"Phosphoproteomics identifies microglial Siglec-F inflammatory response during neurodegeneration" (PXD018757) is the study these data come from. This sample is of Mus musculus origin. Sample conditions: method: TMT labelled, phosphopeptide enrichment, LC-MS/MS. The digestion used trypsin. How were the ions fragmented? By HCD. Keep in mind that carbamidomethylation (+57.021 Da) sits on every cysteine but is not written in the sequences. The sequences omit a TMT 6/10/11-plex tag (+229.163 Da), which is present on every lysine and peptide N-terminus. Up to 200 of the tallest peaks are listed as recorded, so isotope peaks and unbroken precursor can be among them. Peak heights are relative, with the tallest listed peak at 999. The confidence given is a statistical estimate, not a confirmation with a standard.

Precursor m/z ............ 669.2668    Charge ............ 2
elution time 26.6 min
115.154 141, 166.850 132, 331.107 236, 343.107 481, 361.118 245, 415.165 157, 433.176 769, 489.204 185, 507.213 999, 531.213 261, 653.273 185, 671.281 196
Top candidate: M(ox)EM(ox)PS(ph)MDR
Confidence: low, 50%
Other possibilities: M(ox)EMPS(ph)M(ox)DR - very low, 5%; other - low, 45%
Labelled peaks (best match): 653.273 b_3